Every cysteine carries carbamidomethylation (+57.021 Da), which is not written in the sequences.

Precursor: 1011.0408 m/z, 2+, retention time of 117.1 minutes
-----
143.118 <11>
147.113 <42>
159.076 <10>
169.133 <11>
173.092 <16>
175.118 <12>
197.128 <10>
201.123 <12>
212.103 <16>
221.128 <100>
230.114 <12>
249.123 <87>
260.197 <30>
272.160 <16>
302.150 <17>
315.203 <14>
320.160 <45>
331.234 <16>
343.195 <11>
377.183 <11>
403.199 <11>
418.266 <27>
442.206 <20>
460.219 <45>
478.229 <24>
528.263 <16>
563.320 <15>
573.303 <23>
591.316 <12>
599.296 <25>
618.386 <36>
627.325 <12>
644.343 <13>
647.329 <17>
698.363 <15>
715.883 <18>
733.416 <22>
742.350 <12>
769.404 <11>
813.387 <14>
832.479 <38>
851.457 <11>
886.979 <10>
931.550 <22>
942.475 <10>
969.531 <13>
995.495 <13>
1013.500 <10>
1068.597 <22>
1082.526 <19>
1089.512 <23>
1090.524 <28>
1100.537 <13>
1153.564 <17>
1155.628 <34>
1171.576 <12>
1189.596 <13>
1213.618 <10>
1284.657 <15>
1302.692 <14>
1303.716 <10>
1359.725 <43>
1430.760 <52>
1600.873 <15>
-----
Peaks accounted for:
147.113,y1
260.197,y2
331.234,y3
418.266,y4
618.386,y6
733.416,y7
832.479,y8
931.550,y9
1068.597,y10
1155.628,y11
1302.692,y12
1359.725,y13
1430.760,y14
715.883,y14++
1600.873,y16
851.457,y17++
886.979,y18++
249.123,b2
320.160,b3
478.229,b5
591.316,b6
1090.524,b11
1189.596,b12
302.150,b3-H2O
403.199,b4-H2O
460.219,b5-H2O
573.303,b6-H2O
644.343,b7-H2O
1171.576,b12-H2O
221.128,a2
563.320,a6
159.076,TG internal
173.092,AT internal
201.123,SI internal
212.103,ATG-H2O internal
230.114,ATG internal
272.160,TGI internal
343.195,ATGI internal
377.183,FATG internal
Leading candidate: TFATGIAGFSHVVDSISAIK
Reliability: almost certain, 99%
Other candidates: none
Mods: none
Chemical formula: C92H145N23O28
Monoisotopic mass: 2020.0629 Da
Bonds covered: 17 of 19
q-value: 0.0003

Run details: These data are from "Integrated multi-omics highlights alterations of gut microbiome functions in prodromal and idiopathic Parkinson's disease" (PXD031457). The proteins had been digested by trypsin. Measurements were performed with Q Exactive HF as the instrument.